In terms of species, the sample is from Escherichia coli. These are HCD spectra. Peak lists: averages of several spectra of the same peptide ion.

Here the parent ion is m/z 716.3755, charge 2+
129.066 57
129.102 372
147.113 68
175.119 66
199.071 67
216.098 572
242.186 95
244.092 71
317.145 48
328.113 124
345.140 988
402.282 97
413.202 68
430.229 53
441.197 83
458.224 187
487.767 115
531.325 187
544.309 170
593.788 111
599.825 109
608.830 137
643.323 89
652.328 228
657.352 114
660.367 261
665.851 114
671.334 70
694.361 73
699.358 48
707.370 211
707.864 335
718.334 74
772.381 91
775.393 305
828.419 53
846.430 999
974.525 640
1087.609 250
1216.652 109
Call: TNELKADEERVK
Confidence: 0.99
Protein: Trigger factor (tig, P0A850); Taxon: Escherichia coli; Order taken from the database: none
Ion assignments: y1 +K 147.113 | y3 +RV 402.282 | y4 +E 531.325 | y5 +E 660.367 | y6 +D 775.393 | y7 +A 846.430 | y8 +K 974.525 | y8 2+ 487.767 | y9 +L 1087.609 | y9 2+ 544.309 | y10 +E 1216.652 | y10 2+ 608.830 | y11 2+ +N 665.851 | b2 +TN 216.098 | b3 +E 345.140 | b4 +L 458.224 | b6 +KA 657.352 | b7 +D 772.381 | b10 2+ +EER 593.788 | b11 2+ +V 643.323 | y1-H2O 129.102 | y7-H2O 828.419 | y10-H2O 2+ 599.825 | b2-NH3 199.071 | b3-NH3 328.113 | b4-NH3 441.197 | a3 317.145 | a4 430.229 | precursor-H2O 2+ 707.370 | precursor-NH3 2+ 707.864 | internal-LK 242.186 | internal-NE 244.092